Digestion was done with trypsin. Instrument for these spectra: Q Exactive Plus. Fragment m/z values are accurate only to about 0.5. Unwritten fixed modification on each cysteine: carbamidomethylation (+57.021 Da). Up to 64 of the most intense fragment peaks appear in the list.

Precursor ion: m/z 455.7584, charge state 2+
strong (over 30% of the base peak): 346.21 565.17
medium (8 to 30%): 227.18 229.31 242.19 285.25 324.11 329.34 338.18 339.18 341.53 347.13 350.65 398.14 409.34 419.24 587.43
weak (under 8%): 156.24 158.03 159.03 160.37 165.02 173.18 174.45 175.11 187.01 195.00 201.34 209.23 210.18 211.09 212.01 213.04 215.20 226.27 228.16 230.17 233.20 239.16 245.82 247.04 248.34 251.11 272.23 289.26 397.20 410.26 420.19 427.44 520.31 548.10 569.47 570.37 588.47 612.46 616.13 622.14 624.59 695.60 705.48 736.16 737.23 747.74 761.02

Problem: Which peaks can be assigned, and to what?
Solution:
- 175.11: y_1 +R
- 289.26: y_2 +N
- 346.21: y_3 +G
- 587.43: y_5 +QL
- 350.65: y_6 2+ +I
- 211.09: b_2 +[Gln->pyro-Glu]-QV
- 324.11: b_3 +I
- 565.17: b_5 +QL
- 272.23: y_2-NH3
- 570.37: y_5-NH3
- 588.47: y_5 13C

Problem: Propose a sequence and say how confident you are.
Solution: [Gln->pyro-Glu]-QVIQLGNR (0.99)

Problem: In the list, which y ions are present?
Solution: y1, y2, y3, y5 and y6.

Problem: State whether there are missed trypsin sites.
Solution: The peptide contains none.